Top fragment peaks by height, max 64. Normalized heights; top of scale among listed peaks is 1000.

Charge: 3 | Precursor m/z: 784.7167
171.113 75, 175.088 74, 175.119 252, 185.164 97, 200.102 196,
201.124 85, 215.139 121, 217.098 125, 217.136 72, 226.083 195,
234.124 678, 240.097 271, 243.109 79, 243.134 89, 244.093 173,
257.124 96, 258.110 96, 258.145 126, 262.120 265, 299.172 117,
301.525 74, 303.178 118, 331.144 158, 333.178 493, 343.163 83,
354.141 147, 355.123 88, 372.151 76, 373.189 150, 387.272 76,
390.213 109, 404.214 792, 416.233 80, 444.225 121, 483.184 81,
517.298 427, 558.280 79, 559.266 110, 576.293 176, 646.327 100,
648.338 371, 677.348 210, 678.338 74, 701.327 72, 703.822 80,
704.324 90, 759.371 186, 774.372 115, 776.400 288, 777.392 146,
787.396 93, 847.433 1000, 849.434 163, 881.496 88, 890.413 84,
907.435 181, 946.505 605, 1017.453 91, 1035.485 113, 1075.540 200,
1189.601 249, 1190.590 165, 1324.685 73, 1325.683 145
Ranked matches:
* NFKWTTEQQNEVAQMIAGEK: secure, 99%
Modifications: none
Theoretical neutral mass: 2351.1216 Da
Mass error: +2.8 ppm
Explained intensity: 77%
Precursor neutral mass: 2351.128 Da
Stretches of unproven order: N1-F2, T6-E7, G18-K20
Marked peaks: 171.113 = int. VA; 200.102 = int. AQ; 226.083 = int. NE-H2O; 234.124 = a2; 240.097 = int. EQ-H2O; 243.109 = int. QN; 244.093 = int. NE; 257.124 = int. QQ; 258.110 = int. EQ; 258.145 = y2-H2O; 262.120 = b2; 299.172 = int. VAQ; 331.144 = int. AQM; 333.178 = y3; 343.163 = int. NEV; 354.141 = int. QNE-H2O; 372.151 = int. QNE; 373.189 = b3-NH3; 390.213 = b3; 404.214 = y4; 416.233 = int. KWT; 444.225 = int. AQMI; 517.298 = y5; 558.280 = b4-H2O; 559.266 = b4-NH3; 576.293 = b4; 648.338 = y6; 677.348 = b5; 703.822 = b11++; 704.324 = b11++ isotope; 759.371 = y7-NH3; 776.400 = y7; 847.433 = y8; 890.413 = b7-NH3; 907.435 = b7; 946.505 = y9; 1035.485 = b8; 1075.540 = y10; 1189.601 = y11

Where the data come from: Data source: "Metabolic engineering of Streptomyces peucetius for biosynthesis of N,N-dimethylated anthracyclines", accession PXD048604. Taxon: Streptomyces peucetius subsp. caesius. Proteins were digested with trypsin. Which instrument and fragmentation? Q Exactive HF and HCD.